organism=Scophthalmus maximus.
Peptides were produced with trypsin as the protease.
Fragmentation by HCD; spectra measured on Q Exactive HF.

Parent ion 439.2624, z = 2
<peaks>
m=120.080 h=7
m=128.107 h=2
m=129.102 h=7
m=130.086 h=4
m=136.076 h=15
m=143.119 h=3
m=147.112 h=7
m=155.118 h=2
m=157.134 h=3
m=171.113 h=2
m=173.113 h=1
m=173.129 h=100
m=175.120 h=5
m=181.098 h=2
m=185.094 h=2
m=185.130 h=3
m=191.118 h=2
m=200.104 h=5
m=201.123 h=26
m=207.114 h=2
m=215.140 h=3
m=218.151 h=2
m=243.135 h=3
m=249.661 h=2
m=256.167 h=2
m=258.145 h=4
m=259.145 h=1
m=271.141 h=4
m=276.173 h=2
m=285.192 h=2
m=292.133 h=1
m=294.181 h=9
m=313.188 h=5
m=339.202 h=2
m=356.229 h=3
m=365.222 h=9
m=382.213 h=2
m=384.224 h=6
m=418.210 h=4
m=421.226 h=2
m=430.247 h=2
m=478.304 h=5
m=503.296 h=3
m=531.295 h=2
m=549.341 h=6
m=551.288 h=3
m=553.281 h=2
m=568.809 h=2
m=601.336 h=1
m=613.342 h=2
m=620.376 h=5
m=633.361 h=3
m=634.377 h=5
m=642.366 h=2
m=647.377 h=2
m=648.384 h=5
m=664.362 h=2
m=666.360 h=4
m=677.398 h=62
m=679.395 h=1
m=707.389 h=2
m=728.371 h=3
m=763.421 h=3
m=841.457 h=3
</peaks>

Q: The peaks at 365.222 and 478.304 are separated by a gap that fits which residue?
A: gap=113.082; residue=leucine or isoleucine (L/I); residue mass=113.084

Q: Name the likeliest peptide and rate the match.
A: SLGAAIAFK
Probability: 0.99

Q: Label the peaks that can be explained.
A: 120.08 -> imm F, 129.10 -> y1-18, 130.09 -> y1-17, 143.12 -> LG-28 internal, 147.11 -> y1, 157.13 -> AI-28 internal, 171.11 -> LG internal, 173.13 -> a2, 185.13 -> AI internal, 200.10 -> GAA internal, 201.12 -> b2, 256.17 -> AAI internal, 258.15 -> b3, 276.17 -> y2-18, 294.18 -> y2, 313.19 -> LGAA internal, 339.20 -> y7^2+, 365.22 -> y3, 382.21 -> b5-18, 478.30 -> y4, 549.34 -> y5, 620.38 -> y6, 677.40 -> y7

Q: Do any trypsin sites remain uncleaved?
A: None.

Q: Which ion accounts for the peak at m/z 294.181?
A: The annotation at m/z 294.181 is y2, which stands for the last 2 residues (FK), charge 1+.